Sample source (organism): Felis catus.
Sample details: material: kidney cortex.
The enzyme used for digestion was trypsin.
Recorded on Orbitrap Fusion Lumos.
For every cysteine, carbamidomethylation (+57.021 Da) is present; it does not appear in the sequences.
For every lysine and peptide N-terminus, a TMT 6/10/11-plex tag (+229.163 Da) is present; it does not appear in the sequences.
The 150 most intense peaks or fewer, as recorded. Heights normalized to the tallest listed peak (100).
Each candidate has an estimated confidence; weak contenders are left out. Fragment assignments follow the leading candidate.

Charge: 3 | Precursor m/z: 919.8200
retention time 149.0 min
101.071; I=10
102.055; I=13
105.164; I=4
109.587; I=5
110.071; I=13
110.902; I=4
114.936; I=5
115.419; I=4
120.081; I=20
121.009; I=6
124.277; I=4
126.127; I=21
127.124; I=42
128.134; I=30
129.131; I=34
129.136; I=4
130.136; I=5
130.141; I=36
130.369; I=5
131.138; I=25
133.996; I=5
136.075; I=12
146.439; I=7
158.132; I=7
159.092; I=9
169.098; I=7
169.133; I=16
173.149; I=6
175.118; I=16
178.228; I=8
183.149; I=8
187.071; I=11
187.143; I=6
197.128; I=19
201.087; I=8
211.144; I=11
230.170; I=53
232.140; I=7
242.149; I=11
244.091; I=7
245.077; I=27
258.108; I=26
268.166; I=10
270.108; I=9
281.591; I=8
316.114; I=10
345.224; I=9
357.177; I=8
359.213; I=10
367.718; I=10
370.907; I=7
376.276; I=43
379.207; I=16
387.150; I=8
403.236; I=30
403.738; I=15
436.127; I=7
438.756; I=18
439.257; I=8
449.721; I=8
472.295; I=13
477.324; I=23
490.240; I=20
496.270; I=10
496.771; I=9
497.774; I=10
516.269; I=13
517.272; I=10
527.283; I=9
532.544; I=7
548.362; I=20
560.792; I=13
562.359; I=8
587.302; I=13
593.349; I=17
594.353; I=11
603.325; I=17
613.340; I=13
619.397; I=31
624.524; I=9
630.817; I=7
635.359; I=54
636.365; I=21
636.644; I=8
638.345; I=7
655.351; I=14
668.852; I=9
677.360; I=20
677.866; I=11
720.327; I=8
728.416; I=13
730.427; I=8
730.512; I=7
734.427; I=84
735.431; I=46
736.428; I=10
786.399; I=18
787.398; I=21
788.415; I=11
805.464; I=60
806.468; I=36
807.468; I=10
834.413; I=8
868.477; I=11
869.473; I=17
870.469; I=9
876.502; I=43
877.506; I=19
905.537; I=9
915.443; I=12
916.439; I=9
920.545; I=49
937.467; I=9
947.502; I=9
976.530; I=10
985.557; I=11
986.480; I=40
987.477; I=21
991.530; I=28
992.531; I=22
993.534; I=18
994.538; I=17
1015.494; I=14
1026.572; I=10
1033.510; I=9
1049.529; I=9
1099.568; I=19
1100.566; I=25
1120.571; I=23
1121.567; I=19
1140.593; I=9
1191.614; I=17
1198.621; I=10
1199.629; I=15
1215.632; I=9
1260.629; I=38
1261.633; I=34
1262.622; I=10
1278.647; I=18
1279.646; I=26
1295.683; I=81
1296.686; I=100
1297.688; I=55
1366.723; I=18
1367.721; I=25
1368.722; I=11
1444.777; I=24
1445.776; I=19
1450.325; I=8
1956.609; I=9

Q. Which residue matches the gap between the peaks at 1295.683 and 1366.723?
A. The residue mass of alanine (A) is 71.037, which matches the gap of 71.040.

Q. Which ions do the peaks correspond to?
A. y1 = 175.12, y2 = 232.14, y3 = 379.21, y4 = 516.27, y5 = 587.30, y7 = 786.40, y8 = 915.44, y9 = 986.48, y10 = 1099.57, y11 = 1198.62, y12 = 1295.68, y13 = 1366.72, b1 = 359.21, b2 = 472.30, b3 = 635.36, b4 = 734.43, b5 = 805.46, b6 = 876.50, b7 = 991.53, b8 = 1120.57, b9 = 1191.61, b10 = 1278.65, b10-H2O = 1260.63, internal AP = 169.10, internal PV-CO = 169.13, internal AD = 187.07, internal PV = 197.13, internal EA = 201.09, internal VAA = 242.15, internal DE = 245.08, internal AAD = 258.11, internal APV = 268.17, internal ADE = 316.11, internal VAAD = 357.18, internal AADE = 387.15, imm Q = 101.07, imm E = 102.06, imm H = 110.07, imm F = 120.08, imm Y = 136.08, intact tag = 230.17, reporter ion = 126.13, reporter ion = 127.12, reporter ion = 128.13, reporter ion = 129.13, reporter ion = 129.14, reporter ion = 130.14, reporter ion = 130.14, reporter ion = 131.14, b3 iso1 = 636.37, b4 iso1 = 735.43, b5 iso1 = 806.47, b5 iso2 = 807.47, b6 iso1 = 877.51, y8 iso1 = 916.44, y9 iso1 = 987.48, b7 iso1 = 992.53, b7 iso2 = 993.53, b7 iso3 = 994.54, y10 iso1 = 1100.57, b8 iso1 = 1121.57, b10-H2O iso1 = 1261.63, b10 iso1 = 1279.65, y12 iso1 = 1296.69, y12 iso2 = 1297.69, y13 iso1 = 1367.72, y13 iso2 = 1368.72

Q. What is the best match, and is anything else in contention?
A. ELYVAADEASIAPVLAEAQAHFGR 0.99